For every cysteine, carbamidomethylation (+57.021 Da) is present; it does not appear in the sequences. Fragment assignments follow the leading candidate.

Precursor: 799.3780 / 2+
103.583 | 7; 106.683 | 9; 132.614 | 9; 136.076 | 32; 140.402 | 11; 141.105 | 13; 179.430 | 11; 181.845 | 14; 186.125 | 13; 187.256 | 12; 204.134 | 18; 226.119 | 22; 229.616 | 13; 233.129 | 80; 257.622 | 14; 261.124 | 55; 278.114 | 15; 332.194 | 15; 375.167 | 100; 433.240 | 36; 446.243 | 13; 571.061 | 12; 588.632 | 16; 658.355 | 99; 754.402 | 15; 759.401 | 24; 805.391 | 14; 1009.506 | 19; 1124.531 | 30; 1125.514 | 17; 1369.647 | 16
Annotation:
m/z 204.134: y2
m/z 332.194: y3
m/z 433.240: y4
m/z 658.355: y6
m/z 759.401: y7
m/z 1009.506: y9
m/z 1124.531: y10
m/z 261.124: b2
m/z 375.167: b3
m/z 186.125: y2-18
m/z 233.129: a2
m/z 226.119: PQ internal
m/z 278.114: YN internal
m/z 136.076: imm(Y)
Best hit: PYNVDSYTPQTQGK
Certainty: 99%
Modified residues: none
Theoretical neutral mass: 1596.7420 Da
Error: -0.3 ppm
Cleavages seen: 9 of 13
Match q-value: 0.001
Protein match: Complement component C8 beta chain (C8B, A0A6J2C621)
Location: 213-226
Taxon: Zalophus californianus
Measured neutral mass: 1596.741 Da
Order taken from the database: P1-Y2, S6-Y7, P9-Q10, G13-K14

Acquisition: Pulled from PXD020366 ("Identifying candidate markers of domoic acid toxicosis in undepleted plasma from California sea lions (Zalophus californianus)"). The sample is from Zalophus californianus. Re-analysis of undepleted plasma from California sea lions with or without chronic domoic acid toxicosis, to find candidate protein markers of the disease. 31 plasma samples (14 with toxicosis, 17 without) were analysed in randomized order by label-free shotgun proteomics, with a pooled sample as technical replicate. Conditions of this sample: material: plasma, undepleted. Protease used: trypsin. MS used: Orbitrap Fusion Lumos.